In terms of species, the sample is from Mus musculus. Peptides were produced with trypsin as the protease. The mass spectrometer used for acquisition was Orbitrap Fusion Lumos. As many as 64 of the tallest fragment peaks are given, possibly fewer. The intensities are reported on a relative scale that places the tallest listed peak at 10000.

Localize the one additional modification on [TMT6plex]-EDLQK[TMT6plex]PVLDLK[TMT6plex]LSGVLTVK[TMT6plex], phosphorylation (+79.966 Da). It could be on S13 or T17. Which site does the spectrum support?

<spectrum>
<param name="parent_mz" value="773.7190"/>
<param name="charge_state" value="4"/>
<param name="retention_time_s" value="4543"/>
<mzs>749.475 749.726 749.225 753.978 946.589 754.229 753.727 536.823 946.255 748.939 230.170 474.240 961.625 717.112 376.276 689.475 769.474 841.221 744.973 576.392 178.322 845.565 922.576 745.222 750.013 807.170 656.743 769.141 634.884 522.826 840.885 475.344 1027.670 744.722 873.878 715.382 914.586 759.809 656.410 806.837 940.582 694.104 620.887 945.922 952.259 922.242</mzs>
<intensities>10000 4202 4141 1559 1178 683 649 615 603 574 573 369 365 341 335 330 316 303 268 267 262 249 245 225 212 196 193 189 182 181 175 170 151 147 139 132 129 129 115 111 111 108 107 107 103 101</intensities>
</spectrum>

The modification lies on S13, hence [TMT6plex]-EDLQK[TMT6plex]PVLDLK[TMT6plex]LS[Phospho]GVLTVK[TMT6plex]. y3+ at 576.392, y4+ at 689.475 and y6+ at 845.565 can be matched with the modification on S13, but not with it on T17.

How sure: high
Fragment matches: 749.48 is precursor-H3PO4++++ isotope, 749.73 is precursor-H3PO4++++ 2nd isotope, 749.23 is precursor-H3PO4++++, 536.82 is b5++, 748.94 is b9++, 230.17 is intact tag, 474.24 is b2+, 961.63 is y14-H3PO4++, 376.28 is y1+, 689.48 is y4+, 576.39 is y3+, 845.57 is y6+, 656.74 is b11+++ isotope, 634.88 is b7++, 475.34 is y2+, 1027.67 is y8-H3PO4+, 715.38 is b4+, 914.59 is y7-H3PO4+, 656.41 is b11+++, 694.10 is b12+++